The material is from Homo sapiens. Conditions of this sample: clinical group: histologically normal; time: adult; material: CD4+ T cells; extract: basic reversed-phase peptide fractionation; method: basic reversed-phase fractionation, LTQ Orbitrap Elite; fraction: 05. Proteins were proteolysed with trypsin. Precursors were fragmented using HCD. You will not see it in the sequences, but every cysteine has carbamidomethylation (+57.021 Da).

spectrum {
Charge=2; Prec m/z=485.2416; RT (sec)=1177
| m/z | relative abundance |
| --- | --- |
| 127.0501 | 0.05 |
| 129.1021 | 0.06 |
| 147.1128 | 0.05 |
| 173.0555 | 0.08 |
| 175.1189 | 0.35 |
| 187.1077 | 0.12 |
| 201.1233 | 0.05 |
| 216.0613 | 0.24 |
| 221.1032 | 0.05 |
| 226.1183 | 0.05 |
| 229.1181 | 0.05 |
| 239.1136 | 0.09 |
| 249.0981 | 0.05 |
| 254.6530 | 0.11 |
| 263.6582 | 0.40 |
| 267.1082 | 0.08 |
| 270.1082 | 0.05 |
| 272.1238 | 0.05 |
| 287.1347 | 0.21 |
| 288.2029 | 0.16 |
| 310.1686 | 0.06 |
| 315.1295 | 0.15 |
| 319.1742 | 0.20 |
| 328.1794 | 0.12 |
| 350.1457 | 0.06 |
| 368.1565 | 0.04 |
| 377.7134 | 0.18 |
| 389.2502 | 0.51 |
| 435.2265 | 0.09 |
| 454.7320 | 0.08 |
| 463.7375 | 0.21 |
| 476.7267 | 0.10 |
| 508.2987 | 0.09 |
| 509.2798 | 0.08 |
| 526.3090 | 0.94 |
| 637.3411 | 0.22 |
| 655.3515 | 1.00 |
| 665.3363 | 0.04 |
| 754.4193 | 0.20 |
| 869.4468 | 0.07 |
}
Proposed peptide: [Carbamyl]-GDVEHTIR
Estimated confidence: almost certain
Elemental formula: C39H64N14O15 | Calculated mass: 968.4676 Da | Bond coverage: 7 of 7
Labelled peaks: 175.12 is y1+; 201.12 is internal VE-CO; 216.06 is b2+; 221.10 is internal HT-H2O; 229.12 is internal VE; 239.11 is internal HT; 249.10 is internal EH-H2O; 254.65 is y4-H2O++; 263.66 is y4++; 267.11 is internal EH; 287.13 is a3+; 288.20 is y2+; 315.13 is b3+; 319.17 is y5-H2O++; 328.18 is y5++; 350.15 is internal EHT-H2O; 368.16 is internal EHT; 377.71 is y6++; 389.25 is y3+; 435.23 is y7++; 476.73 is precursor-NH3++; 508.30 is y4-H2O+; 509.28 is y4-NH3+; 526.31 is y4+; 637.34 is y5-H2O+; 655.35 is y5+; 754.42 is y6+; 869.45 is y7+